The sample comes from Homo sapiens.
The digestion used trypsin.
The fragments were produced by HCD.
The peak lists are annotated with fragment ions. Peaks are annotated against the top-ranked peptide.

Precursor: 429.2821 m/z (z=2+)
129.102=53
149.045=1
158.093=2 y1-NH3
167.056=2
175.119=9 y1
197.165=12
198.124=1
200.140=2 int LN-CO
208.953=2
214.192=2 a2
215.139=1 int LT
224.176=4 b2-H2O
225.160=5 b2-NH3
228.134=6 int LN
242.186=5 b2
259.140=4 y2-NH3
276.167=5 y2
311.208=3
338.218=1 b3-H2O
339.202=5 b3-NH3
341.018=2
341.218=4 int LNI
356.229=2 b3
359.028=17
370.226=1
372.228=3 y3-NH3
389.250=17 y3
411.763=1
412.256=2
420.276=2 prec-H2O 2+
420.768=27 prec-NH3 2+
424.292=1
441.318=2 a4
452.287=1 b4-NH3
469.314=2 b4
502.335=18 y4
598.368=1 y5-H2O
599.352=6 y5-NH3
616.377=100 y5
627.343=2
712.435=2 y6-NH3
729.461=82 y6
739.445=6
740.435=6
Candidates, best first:
* KLNILTR: firm, 98%
Formula: C38H72N12O10 | Theoretical neutral mass: 856.5494 Da | Intensity explained: 74% | Observed mass: 856.550 Da | Order taken from the database: none